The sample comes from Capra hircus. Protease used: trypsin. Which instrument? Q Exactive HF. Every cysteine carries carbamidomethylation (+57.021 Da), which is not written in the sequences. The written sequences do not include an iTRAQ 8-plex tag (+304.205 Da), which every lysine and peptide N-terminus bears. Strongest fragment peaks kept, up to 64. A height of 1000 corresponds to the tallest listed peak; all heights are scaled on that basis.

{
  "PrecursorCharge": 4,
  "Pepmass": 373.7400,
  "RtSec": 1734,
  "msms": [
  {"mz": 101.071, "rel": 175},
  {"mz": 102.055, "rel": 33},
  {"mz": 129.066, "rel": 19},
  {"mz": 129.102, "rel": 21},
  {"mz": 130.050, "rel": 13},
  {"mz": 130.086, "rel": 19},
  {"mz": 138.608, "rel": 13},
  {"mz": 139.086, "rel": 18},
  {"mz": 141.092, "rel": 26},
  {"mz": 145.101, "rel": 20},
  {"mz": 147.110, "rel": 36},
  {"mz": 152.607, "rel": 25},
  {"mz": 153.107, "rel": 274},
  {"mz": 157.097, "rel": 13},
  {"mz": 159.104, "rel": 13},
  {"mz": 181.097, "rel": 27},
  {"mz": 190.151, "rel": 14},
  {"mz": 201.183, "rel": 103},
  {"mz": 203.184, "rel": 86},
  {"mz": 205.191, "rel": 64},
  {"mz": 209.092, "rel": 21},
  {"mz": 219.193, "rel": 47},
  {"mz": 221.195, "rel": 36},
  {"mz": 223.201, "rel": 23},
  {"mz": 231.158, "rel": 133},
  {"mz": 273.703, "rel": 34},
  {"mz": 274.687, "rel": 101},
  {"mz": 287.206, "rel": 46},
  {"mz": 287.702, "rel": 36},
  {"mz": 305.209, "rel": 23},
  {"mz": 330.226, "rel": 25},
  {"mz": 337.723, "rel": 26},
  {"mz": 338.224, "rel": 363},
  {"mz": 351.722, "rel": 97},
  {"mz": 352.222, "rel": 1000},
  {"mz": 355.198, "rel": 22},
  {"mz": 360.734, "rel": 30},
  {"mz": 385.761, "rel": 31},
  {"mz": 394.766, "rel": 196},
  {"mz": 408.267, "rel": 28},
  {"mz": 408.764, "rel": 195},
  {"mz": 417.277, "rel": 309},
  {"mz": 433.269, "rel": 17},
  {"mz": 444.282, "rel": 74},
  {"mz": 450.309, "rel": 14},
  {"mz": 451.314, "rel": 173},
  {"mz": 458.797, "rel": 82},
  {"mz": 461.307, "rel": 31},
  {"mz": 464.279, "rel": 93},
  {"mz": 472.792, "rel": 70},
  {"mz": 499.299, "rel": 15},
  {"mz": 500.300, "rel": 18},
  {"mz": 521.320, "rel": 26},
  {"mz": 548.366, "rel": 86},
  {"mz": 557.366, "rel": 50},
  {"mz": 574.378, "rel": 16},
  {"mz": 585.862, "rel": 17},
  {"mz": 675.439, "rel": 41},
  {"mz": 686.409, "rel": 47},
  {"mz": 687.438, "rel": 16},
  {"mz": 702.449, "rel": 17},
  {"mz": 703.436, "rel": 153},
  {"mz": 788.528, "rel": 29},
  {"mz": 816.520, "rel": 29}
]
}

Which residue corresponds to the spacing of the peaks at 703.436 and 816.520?
Between the peaks lies a gap of 113.084, matching leucine or isoleucine (L/I), for which the residue mass is 113.084.

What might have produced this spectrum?
1) RIEIQPK (very strong, 99%)

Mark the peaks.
{"451.314": "y1", "548.366": "y2", "274.687": "y2++", "461.307": "b1", "231.158": "b1++", "287.702": "b2++", "703.436": "b3", "352.222": "b3++", "816.520": "b4", "408.764": "b4++", "472.792": "b5++", "521.320": "b6++", "557.366": "b2-NH3", "686.409": "b3-NH3", "464.279": "b5-NH3++", "675.439": "a3", "788.528": "a4", "101.071": "imm Q", "102.055": "imm E", "305.209": "whole tag"}

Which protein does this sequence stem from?
Coatomer subunit beta' (COPB2, A0A452FMD3), residues 460 to 466 (shared; other genes: 2).